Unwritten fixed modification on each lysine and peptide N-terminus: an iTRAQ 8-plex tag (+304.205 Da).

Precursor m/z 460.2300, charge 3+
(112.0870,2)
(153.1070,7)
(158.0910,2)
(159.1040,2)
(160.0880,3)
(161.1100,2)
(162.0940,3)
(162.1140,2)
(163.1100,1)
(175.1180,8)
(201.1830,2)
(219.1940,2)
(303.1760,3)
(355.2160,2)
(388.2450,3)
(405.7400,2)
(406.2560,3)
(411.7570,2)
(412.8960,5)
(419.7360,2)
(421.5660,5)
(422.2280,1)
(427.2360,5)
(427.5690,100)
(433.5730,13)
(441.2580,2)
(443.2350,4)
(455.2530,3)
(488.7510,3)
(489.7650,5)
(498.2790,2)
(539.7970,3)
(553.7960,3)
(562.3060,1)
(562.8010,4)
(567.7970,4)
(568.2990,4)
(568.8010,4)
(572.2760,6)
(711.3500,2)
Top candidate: TFREAS(ph)QR (confidence 99%)
Molecular formula: C48[13C]7H92N18[15N]O20P | Backbone bonds with an ion: 6 of 7 | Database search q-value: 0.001 | Source protein: LRRK2 ARM repeat domain-containing protein (PTTT1_LOCUS55057, A0A8J9XDN0) | Measured neutral mass: 1377.668 Da | Residues whose order the peaks leave open: F2-R3
Explained peaks:
(112.0870,2) (R-NH3 immonium)
(153.1070,7) (unknown)
(158.0910,2) (y1-NH3+)
(159.1040,2) (unknown)
(160.0880,3) (unknown)
(161.1100,2) (unknown)
(162.0940,3) (unknown)
(162.1140,2) (unknown)
(163.1100,1) (unknown)
(175.1180,8) (y1+)
(201.1830,2) (unknown)
(219.1940,2) (unknown)
(303.1760,3) (y2+)
(355.2160,2) (b3++)
(388.2450,3) (unknown)
(405.7400,2) (unknown)
(406.2560,3) (b1+)
(411.7570,2) (unknown)
(412.8960,5) (unknown)
(419.7360,2) (b4++)
(421.5660,5) (unknown)
(422.2280,1) (unknown)
(427.2360,5) (unknown)
(427.5690,100) (p-H3PO4+++)
(433.5730,13) (unknown)
(441.2580,2) (unknown)
(443.2350,4) (y4-H3PO4+)
(455.2530,3) (b5++)
(488.7510,3) (unknown)
(489.7650,5) (b6-H3PO4++)
(498.2790,2) (unknown)
(539.7970,3) (unknown)
(553.7960,3) (b7-H3PO4++)
(562.3060,1) (unknown)
(562.8010,4) (unknown)
(567.7970,4) (unknown)
(568.2990,4) (unknown)
(568.8010,4) (unknown)
(572.2760,6) (y5-H3PO4+)
(711.3500,2) (unknown)

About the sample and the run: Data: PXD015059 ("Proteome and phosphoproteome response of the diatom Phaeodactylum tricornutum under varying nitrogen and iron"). Organism of origin: Phaeodactylum tricornutum. Proteins were subjected to digestion with trypsin. Recorded on LTQ Orbitrap Velos.